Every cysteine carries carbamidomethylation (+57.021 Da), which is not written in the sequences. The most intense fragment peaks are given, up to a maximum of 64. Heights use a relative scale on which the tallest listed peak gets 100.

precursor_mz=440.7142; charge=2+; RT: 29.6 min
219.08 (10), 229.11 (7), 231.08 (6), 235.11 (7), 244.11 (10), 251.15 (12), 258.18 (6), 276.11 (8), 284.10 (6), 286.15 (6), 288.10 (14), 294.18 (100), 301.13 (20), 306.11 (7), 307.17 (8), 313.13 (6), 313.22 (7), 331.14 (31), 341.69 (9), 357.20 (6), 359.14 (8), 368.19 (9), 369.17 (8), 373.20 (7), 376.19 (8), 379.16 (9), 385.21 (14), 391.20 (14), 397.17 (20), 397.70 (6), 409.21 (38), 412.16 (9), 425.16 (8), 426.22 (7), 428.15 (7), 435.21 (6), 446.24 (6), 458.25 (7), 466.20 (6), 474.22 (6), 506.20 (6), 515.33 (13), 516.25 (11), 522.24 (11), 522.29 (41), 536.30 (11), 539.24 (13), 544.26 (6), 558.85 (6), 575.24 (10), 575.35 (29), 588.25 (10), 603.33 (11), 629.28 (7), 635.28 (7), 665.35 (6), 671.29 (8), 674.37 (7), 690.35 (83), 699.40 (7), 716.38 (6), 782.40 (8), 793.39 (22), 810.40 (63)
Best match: SMS(-18.01)AIDFK 65%; or SMSAID(-18.01)FK 10%
Same sequence; the site is what is uncertain.
Interpreted peaks under the best match:
| m/z | ion |
|---|---|
| 219.08 | b2 |
| 288.10 | b3 |
| 294.18 | y2 |
| 331.14 | a4 |
| 359.14 | b4 |
| 369.17 | S(-18.01)AID internal |
| 376.19 | IDF internal |
| 391.20 | y3-H2O |
| 409.21 | y3 |
| 522.29 | y4 |
| 793.39 | y7 |

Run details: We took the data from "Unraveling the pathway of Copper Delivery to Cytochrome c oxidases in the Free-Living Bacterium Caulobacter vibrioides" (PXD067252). Origin (species): Caulobacter vibrioides NA1000. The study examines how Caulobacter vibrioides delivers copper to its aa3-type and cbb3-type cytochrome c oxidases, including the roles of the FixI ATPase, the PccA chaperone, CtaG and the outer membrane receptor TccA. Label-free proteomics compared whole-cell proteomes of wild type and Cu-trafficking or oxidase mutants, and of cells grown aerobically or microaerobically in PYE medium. Conditions of this sample: strain: NA1000; material: whole cells. Protein cleavage by trypsin. Instrument = timsTOF Pro.